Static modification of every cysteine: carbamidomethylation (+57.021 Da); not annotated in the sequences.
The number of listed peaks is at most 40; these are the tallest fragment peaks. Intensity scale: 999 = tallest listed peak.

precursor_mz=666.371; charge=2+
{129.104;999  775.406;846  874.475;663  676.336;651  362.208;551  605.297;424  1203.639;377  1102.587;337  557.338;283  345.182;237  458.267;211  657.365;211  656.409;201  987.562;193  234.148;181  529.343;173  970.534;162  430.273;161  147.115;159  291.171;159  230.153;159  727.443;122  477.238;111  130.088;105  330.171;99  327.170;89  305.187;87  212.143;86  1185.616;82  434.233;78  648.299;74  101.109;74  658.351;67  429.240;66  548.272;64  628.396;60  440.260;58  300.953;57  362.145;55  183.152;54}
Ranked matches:
#1 KTDIVVAGADAGSK, probability 99%
Theoretical neutral mass: 1330.7092 Da; Matched intensity: 93%; Bond coverage: 13 of 13; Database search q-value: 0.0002
What each peak is: y1 at 147.115, y2 at 234.148, y3 at 291.171, y4 at 362.208, y5 at 477.238, y6 at 548.272, y7 at 605.297, y8 at 676.336, y9 at 775.406, y10 at 874.475, y11 at 987.562, y12 at 1102.587, y13 at 1203.639, b2 at 230.153, b3 at 345.182, b4 at 458.267, b5 at 557.338, b6 at 656.409, b7 at 727.443, b10 at 970.534, y1-H2O at 129.104, y1-NH3 at 130.088, b2-H2O at 212.143, b3-H2O at 327.170, b4-H2O at 440.260, a1 at 101.109, a4 at 430.273, a5 at 529.343, p-H2O^2+ at 657.365, int TDI at 330.171, int TDIV at 429.240

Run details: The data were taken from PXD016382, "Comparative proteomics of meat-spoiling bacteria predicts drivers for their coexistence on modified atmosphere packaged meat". Sample conditions: material: bacterial cells; medium: meat simulation medium; time: exponential growth phase. Enzymatic digestion was performed using trypsin. Tandem mass spectra were obtained on Q Exactive HF-X by means of HCD fragmentation.